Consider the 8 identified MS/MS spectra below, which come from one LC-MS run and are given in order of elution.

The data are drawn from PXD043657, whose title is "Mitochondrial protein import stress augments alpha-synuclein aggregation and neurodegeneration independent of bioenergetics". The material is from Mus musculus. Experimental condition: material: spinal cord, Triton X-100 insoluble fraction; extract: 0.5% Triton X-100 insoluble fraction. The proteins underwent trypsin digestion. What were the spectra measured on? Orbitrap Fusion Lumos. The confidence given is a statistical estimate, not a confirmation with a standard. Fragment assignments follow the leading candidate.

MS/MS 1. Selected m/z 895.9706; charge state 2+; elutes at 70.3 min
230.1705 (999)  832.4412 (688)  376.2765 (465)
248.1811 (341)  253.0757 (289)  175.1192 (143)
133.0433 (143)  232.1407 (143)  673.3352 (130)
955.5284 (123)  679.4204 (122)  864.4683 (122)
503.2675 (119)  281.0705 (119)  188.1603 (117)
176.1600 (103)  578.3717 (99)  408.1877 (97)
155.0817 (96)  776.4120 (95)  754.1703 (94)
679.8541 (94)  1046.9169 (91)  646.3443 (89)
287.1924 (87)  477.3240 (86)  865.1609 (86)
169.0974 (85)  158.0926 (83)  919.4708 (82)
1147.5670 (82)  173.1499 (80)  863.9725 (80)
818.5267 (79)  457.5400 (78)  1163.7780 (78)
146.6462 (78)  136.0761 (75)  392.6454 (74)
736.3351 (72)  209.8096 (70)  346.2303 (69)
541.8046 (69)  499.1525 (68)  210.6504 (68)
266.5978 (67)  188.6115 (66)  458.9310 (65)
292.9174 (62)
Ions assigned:
y1 +K[+229.1629]	376.2765
y2 +T	477.3240
y3 +T	578.3717
y4 +T	679.4204
y6 +FE	955.5284
b1 +[+229.1629]-G	287.1924
b3 +SE	503.2675
b5-CH4SO	673.3352
b7-CH4SO	919.4708
a2	346.2303
parent-CH4SO++	863.9725
whole tag	230.1705
parent-CH4SO++ 13C	864.4683
Best hit: [+229.1629]-GSESM[+15.9949]VFETTTK[+229.1629]
Est. probability: 99%
Could also be: none
Molecular formula: C71[13C]8H129N15[15N]2O27S
Intensity explained: 38%
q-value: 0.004
Source protein: Nuclear pore complex protein Nup133 (Nup133, Q8R0G9)
Protein positions: 497-508
Taxon: Mus musculus

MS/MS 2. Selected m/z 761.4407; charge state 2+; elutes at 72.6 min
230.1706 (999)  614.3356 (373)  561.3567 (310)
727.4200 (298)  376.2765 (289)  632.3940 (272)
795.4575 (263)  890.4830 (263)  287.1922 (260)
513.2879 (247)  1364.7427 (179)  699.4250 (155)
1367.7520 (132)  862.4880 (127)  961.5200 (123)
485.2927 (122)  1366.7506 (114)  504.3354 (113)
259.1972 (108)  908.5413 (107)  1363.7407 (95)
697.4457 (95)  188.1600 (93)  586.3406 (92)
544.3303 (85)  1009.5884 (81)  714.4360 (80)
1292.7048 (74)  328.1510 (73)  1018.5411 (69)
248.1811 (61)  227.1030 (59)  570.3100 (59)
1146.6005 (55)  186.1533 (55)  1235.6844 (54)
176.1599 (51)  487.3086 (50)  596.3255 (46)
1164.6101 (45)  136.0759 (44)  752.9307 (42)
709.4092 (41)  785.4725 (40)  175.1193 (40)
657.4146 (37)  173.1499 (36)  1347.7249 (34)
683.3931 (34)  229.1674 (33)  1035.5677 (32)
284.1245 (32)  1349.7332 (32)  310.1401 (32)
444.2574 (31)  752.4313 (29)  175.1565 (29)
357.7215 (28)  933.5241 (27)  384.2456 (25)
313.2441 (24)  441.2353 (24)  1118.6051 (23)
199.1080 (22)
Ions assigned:
y1 +K[+229.1629]	376.2765
y2 +Q	504.3354
y3 +G	561.3567
y4 +A	632.3940
y5 +Y	795.4575
y6 +L	908.5413
y7 +T	1009.5884
y9 +PE	1235.6844
b1 +[+229.1629]-G	287.1922
b2 +P	384.2456
b3 +E	513.2879
b4 +T	614.3356
b5 +L	727.4200
b6 +Y	890.4830
b7 +A	961.5200
b8 +G	1018.5411
b9 +Q	1146.6005
y2-NH3	487.3086
y3-NH3	544.3303
b4-H2O	596.3255
b5-H2O	709.4092
a1	259.1972
a3	485.2927
a4	586.3406
a5	699.4250
a6	862.4880
a7	933.5241
a9	1118.6051
parent-H2O++	752.4313
parent-NH3++	752.9307
internal PE-CO	199.1080
internal PE	227.1030
internal PET-H2O	310.1401
internal PET	328.1510
internal PETL	441.2353
imm. Y	136.0759
whole tag	230.1706
Best hit: [+229.1629]-GPETLYAGQK[+229.1629]
Est. probability: 99%
Could also be: none
Molecular formula: C63[13C]8H114N14[15N]2O20
Intensity explained: 77%
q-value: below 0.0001

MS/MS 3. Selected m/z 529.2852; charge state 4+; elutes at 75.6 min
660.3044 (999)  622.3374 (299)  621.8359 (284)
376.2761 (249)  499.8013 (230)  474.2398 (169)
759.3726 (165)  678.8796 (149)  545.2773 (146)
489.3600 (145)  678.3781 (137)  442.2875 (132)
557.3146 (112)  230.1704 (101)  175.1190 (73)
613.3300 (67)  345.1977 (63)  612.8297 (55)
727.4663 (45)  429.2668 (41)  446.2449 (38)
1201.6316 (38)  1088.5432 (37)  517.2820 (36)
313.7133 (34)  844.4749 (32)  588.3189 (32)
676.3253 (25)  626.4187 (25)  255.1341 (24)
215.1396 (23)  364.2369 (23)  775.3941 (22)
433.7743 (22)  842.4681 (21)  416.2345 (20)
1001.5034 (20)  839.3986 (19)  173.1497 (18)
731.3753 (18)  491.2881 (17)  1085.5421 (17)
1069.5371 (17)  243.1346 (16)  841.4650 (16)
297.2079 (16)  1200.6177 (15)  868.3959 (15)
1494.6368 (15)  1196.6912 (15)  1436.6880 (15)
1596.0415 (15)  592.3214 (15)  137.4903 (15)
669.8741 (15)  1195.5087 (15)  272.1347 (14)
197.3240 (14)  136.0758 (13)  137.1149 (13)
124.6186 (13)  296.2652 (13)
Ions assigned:
y1 +K[+229.1629]	376.2761
y2 +I	489.3600
y3 +H	626.4187
y3++	313.7133
y4 +T	727.4663
y4++	364.2369
y5++ +R	442.2875
y6++ +D	499.8013
y7++ +D	557.3146
y8++ +E	621.8359
y9++ +L	678.3781
b1 +[+229.1629]-D	345.1977
b2 +E	474.2398
b3 +A	545.2773
b4 +D	660.3044
b5 +V	759.3726
b7 +LE	1001.5034
y5-NH3++	433.7743
y6-NH3++	491.2881
y8-H2O++	612.8297
a2	446.2449
a3	517.2820
a5	731.3753
internal LE-CO	215.1396
internal LE	243.1346
internal DR	272.1347
whole tag	230.1704
y8-H2O++ 13C	613.3300
y8++ 13C	622.3374
y9++ 13C	678.8796
Best hit: [+229.1629]-DEADVLEDDRTHIK[+229.1629]
Est. probability: 99%
Could also be: none
Molecular formula: C84[13C]8H150N22[15N]2O32
Intensity explained: 85%
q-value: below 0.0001
Source protein: Titin (Ttn, A2ASS6)
Protein positions: 18644-18657
Taxon: Mus musculus

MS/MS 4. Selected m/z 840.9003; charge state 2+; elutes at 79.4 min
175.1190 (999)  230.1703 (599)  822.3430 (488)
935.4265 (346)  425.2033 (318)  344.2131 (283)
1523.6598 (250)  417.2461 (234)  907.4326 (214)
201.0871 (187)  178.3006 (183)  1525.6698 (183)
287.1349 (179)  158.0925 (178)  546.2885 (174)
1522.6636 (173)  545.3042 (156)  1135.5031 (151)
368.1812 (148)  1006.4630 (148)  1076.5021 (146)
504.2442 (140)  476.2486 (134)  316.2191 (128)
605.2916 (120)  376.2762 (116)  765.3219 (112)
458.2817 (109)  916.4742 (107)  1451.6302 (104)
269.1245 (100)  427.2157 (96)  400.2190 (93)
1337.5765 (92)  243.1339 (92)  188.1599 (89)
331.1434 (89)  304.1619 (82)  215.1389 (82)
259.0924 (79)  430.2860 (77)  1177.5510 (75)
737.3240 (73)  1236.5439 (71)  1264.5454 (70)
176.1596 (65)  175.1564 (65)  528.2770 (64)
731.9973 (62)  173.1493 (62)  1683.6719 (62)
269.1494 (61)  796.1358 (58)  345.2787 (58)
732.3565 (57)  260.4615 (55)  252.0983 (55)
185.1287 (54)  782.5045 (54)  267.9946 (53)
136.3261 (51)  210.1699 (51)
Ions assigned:
y1 +R	175.1190
y2 +E	304.1619
y3 +L	417.2461
y4 +E	546.2885
y8	916.4742
y9 +C[+57.0215]	1076.5021
y10 +T	1177.5510
y11 +C[+57.0215]	1337.5765
b1 +[+229.1629]-N	344.2131
b2 +C[+57.0215]	504.2442
b3 +T	605.2916
b4 +C[+57.0215]	765.3219
b5 +G	822.3430
b6 +L	935.4265
b7 +A	1006.4630
b8 +E	1135.5031
b9 +E	1264.5454
y1-NH3	158.0925
y2-NH3	287.1349
y3-NH3	400.2190
y4-H2O	528.2770
a1	316.2191
a2	476.2486
a4	737.3240
a6	907.4326
internal LA	185.1287
internal AE	201.0871
internal EL-CO	215.1389
internal EL	243.1339
internal EE	259.0924
internal C[+57.0215]GL	331.1434
whole tag	230.1703
Best hit: [+229.1629]-NC[+57.0215]TC[+57.0215]GLAEELER
Est. probability: 99%
Could also be: none
Molecular formula: C64[13C]4H114N19[15N]O25S2
Intensity explained: 66%
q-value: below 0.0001
Source protein: Anamorsin (Ciapin1, Q8WTY4)
Protein positions: 246-257
Taxon: Mus musculus

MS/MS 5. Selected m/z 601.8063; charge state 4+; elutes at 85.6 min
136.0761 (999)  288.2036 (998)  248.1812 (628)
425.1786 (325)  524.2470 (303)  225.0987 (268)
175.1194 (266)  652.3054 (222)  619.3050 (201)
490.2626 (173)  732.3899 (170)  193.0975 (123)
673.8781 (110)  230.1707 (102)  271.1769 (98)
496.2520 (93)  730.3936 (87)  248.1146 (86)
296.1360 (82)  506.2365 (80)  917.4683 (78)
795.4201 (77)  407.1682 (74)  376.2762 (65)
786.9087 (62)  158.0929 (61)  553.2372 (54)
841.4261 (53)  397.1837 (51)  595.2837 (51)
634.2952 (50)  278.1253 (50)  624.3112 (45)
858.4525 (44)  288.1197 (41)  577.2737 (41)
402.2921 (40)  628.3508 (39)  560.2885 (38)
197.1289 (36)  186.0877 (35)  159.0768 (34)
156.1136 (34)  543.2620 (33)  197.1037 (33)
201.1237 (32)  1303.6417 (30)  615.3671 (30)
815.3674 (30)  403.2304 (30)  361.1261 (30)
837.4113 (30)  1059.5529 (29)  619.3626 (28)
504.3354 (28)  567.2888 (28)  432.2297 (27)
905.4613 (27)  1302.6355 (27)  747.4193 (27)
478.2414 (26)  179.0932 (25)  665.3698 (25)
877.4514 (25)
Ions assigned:
y1 +R	175.1194
y2 +L	288.2036
y3 +D	403.2304
y4 +S	490.2626
y5 +E	619.3050
y6 +L	732.3899
y8 +GQ	917.4683
y1-NH3	158.0929
y2-NH3	271.1769
b7-H2O++	432.2297
internal SA	159.0768
internal GQ	186.0877
internal SI	201.1237
internal SAE	288.1197
imm. Y	136.0761
whole tag	230.1707
Best hit: [+229.1629]-HSAEVAGYQDSIGQLESDLR
Est. probability: 90%
Could also be: none
Molecular formula: C99[13C]4H163N28[15N]O37
Intensity explained: 47%
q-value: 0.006
Source protein: Alpha-internexin (Ina, P46660)
Protein positions: 347-366
Taxon: Mus musculus

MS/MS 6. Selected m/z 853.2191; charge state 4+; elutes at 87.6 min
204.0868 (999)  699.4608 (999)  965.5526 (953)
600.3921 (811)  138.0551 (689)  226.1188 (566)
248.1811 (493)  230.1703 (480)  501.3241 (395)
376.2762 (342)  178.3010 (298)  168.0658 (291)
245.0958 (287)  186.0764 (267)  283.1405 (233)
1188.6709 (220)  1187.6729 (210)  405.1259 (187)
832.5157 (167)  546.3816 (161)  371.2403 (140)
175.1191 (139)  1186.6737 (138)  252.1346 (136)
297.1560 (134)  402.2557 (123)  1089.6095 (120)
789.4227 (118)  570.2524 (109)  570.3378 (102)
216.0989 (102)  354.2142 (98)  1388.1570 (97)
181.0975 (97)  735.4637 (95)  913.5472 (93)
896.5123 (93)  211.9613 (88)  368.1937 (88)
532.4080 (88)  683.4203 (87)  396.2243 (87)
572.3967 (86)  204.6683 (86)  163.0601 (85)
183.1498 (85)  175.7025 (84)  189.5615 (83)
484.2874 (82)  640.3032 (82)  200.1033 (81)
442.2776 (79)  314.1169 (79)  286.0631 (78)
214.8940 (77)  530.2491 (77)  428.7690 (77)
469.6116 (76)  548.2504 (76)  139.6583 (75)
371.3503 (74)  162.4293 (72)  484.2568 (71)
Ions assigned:
y1 +R	175.1191
y3 +PV	371.2403
y4 +A	442.2776
y5 +Q	570.3378
y6 +I	683.4203
y9 +PGQ	965.5526
b2 +[+229.1629]-TA	402.2557
b3 +V	501.3241
b4 +V	600.3921
b5 +V	699.4608
y3-NH3	354.2142
a4	572.3967
internal PGQ	283.1405
internal AQP	297.1560
internal AQPA	368.1937
internal PGQI	396.2243
internal PQSQAQ	640.3032
whole tag	230.1703
Best hit: [+229.1629]-TAVVVPQSQAQPATAPQAAAAQEPGQIQAPVR
Est. probability: 90%
Could also be: none
Molecular formula: C145[13C]4H246N43[15N]O47
Intensity explained: 39%
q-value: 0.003
Source protein: AP2-associated protein kinase 1 (Aak1, Q3UHJ0)
Protein positions: 565-596
Taxon: Mus musculus

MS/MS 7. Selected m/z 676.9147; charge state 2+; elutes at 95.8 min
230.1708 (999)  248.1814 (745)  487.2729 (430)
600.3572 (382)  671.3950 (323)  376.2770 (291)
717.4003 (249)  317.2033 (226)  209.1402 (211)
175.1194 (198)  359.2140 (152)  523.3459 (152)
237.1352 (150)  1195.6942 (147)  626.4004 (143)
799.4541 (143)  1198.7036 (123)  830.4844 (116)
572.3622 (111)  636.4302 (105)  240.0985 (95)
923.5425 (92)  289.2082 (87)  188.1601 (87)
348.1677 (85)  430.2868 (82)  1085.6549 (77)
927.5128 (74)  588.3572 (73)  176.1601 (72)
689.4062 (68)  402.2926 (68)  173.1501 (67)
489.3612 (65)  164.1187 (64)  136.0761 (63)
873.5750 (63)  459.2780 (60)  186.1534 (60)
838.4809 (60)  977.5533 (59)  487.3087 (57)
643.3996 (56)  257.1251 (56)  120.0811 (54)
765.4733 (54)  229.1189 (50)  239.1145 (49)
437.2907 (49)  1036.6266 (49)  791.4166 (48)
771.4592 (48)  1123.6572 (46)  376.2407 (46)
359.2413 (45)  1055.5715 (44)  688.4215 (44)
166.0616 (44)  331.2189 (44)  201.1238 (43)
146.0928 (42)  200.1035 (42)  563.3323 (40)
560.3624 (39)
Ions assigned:
y1 +K[+229.1629]	376.2770
y2 +F	523.3459
y3 +L	636.4302
y4 +E	765.4733
y6 +GT	923.5425
y7 +L	1036.6266
b1 +[+229.1629]-S	317.2033
b2 +L	430.2868
b3 +G	487.3087
b4 +T	588.3572
b5 +E	717.4003
b6 +L	830.4844
b7 +F	977.5533
a1	289.2082
a2	402.2926
a4	560.3624
a5	689.4062
imm. F	120.0811
whole tag	230.1708
Best hit: [+229.1629]-SLGTELFK[+229.1629]
Est. probability: 99%
Could also be: none
Molecular formula: C57[13C]8H107N11[15N]2O17
Intensity explained: 36%
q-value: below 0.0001
Source protein: Myosin-2 (Myh2, G3UW82)
Protein positions: 1483-1490
Taxon: Mus musculus

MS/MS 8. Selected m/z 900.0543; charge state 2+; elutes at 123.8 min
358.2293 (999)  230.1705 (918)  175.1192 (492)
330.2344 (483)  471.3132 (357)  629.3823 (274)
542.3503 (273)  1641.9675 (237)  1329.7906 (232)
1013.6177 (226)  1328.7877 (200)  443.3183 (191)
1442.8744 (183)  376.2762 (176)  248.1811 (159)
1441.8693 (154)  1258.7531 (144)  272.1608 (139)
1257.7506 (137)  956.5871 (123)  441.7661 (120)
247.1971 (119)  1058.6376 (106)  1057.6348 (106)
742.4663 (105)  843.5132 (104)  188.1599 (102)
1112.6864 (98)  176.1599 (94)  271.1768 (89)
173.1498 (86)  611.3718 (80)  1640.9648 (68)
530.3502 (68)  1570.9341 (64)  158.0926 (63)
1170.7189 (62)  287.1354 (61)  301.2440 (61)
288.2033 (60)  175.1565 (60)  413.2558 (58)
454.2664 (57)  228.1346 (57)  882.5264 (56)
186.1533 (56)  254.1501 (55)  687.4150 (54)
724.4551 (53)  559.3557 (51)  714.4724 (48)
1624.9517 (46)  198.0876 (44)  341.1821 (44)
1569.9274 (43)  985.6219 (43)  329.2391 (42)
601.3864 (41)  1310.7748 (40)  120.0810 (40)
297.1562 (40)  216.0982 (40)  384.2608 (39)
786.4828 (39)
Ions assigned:
y1 +R	175.1192
y2 +L	288.2033
y5 +SAL	559.3557
y6 +Q	687.4150
y7 +V	786.4828
y9 +GL	956.5871
y10 +T	1057.6348
y11 +L	1170.7189
y12 +S	1257.7506
y13 +A	1328.7877
y14 +I	1441.8693
b1 +[+229.1629]-Q	358.2293
b2 +I	471.3132
b3 +A	542.3503
b4 +S	629.3823
b5 +L	742.4663
b6 +T	843.5132
b8 +GL	1013.6177
b9 +V	1112.6864
y1-NH3	158.0926
y2-NH3	271.1768
y3-NH3	384.2608
b4-H2O	611.3718
b5-H2O	724.4551
b7-H2O	882.5264
a1	330.2344
a2	443.3183
a4	601.3864
a5	714.4724
a8	985.6219
internal QS-H2O	198.0876
internal QS	216.0982
internal VQ	228.1346
internal IAS-H2O	254.1501
internal IAS	272.1608
internal QSA	287.1354
whole tag	230.1705
y10 13C	1058.6376
y12 13C	1258.7531
y13 13C	1329.7906
y14 13C	1442.8744
Best hit: [+229.1629]-QIASLTGLVQSALLR
Est. probability: 99%
Could also be: none
Molecular formula: C77[13C]4H144N21[15N]O23
Intensity explained: 79%
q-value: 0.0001
Source protein: SRC kinase signaling inhibitor 1 (Srcin1, Q9QWI6)
Protein positions: 642-656
Taxon: Mus musculus